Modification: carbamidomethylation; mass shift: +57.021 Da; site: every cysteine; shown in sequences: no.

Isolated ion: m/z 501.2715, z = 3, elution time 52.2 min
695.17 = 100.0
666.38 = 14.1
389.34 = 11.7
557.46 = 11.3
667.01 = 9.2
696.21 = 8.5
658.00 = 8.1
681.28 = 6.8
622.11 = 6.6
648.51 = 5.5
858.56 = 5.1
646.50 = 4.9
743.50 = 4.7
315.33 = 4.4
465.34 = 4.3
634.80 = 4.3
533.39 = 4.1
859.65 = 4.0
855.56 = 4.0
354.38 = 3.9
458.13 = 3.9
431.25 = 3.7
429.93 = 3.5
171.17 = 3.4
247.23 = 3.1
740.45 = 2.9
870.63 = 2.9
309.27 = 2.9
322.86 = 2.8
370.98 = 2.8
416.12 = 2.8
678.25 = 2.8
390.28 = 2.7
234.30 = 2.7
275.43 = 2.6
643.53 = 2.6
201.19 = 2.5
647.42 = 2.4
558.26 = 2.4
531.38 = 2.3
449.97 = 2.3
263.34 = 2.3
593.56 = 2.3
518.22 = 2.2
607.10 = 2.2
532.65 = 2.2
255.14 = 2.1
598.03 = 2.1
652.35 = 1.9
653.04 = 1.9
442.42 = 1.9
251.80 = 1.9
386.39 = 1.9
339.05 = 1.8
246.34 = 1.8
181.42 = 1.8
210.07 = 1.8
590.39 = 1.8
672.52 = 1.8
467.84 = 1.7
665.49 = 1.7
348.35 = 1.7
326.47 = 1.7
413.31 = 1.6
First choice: LGW[Dioxidation]VRPDLGELSK (high, 90%)
Formula: C67H108N18O21
Calculated mass: 1500.7936 Da
Mass error: -0.6 ppm
Intensity explained: 52%
Cleavages seen: 7 of 12
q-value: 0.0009
Neutral mass: 1500.793 Da
Peak labels: 171.17 = b2 | 234.30 = y2 | 389.34 = b3 | 390.28 = b3 isotope | 429.93 = y8++ | 533.39 = y5 | 557.46 = y10++ | 646.50 = y6 | 647.42 = y6 isotope | 666.38 = y11++ | 695.17 = y12++ | 743.50 = y7-H2O | 858.56 = y8

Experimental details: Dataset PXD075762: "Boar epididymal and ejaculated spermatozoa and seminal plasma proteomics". Species sampled: Sus scrofa domesticus. The study characterises the proteomes of boar epididymal spermatozoa, ejaculated spermatozoa and seminal plasma to identify seminal plasma proteins bound to ejaculated sperm. Pooled samples from several boars were separated by SDS-PAGE into 20 gel bands each, and each band was analysed by nanoLC-MS/MS, in technical triplicate for the sperm samples. Experimental condition: strain: Pietrain; material: ejaculated spermatozoa; health: mature fertile; fraction: gel band 16; extract: SDS extraction, SDS-PAGE in-gel tryptic digest. Digestion protease: trypsin. These are CID spectra acquired on LTQ Orbitrap Velos. Fragments were measured at unit resolution, so match them within 0.5 m/z.